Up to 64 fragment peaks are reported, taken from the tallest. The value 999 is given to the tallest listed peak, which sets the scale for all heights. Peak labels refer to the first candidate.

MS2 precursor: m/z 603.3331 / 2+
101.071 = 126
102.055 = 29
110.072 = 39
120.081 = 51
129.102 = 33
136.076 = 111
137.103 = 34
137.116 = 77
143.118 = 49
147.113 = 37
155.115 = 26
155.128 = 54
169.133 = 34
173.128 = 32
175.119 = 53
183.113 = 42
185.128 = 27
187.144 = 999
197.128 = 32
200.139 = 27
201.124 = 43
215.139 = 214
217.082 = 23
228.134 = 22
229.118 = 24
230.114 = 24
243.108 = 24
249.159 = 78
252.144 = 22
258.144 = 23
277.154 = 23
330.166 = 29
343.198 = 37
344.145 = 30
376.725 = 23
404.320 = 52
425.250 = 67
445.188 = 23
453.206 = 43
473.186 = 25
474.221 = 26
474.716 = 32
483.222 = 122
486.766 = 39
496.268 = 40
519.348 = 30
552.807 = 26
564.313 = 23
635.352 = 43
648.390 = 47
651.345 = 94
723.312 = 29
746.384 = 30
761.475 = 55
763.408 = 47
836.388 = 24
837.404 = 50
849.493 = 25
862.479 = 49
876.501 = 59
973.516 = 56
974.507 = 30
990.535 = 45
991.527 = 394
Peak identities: 147.11 is y1; 564.31 is y5; 635.35 is y6; 763.41 is y7; 862.48 is y8; 991.53 is y9; 496.27 is y9 2+; 552.81 is y10 2+; 215.14 is b2; 129.10 is y1-H2O; 200.14 is y2-H2O; 201.12 is y2-NH3; 746.38 is y7-NH3; 974.51 is y9-NH3; 197.13 is b2-H2O; 187.14 is a2; 228.13 is VQ internal; 229.12 is Q(deam)V internal; 101.07 is Q immonium; 120.08 is F immonium
ID: TLQ(deam)VQAAQFAK 65%; alternatively TLQVQAAQFAK selected as M+1 35%
A deamidated peptide is hard to tell from a heavier isotope of the unmodified one.
Protein match: Biogenesis of lysosome-related organelles complex 1 subunit 1 (BLOC1S1, P78537)
Observed mass: 1204.652 Da

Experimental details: The sample analysed here came from Homo sapiens. Protease: trypsin. Ion dissociation was performed by HCD.